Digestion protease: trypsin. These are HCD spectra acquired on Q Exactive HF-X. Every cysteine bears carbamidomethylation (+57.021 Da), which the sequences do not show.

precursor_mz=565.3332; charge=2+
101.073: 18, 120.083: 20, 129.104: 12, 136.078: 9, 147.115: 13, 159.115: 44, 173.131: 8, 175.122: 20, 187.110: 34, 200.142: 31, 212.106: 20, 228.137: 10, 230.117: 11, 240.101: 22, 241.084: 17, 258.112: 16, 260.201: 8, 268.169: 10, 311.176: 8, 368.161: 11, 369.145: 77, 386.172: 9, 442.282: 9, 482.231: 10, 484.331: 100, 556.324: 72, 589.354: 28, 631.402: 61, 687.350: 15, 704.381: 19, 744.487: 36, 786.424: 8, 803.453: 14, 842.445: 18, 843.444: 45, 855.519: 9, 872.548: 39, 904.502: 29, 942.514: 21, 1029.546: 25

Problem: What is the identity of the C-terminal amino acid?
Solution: R, arginine.

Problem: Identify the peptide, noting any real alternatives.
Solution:
  QEQLFPLVR (good, 90%)

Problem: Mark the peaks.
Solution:
- 101.073: a1
- 120.083: immonium F
- 175.122: y1
- 230.117: a2
- 240.101: b2-H2O
- 241.084: b2-NH3
- 258.112: b2
- 368.161: b3-H2O
- 369.145: b3-NH3
- 386.172: b3
- 482.231: b4-NH3
- 484.331: y4
- 556.324: precursor-H2O++
- 631.402: y5
- 744.487: y6
- 855.519: y7-NH3
- 872.548: y7
Probable second peptide in the scan: NLTVDFPIGR, 2+, precursor 566.32. Ions: b2 228.137, y4 442.282, y5 589.354, y6 704.381, y7 803.453, y8 904.502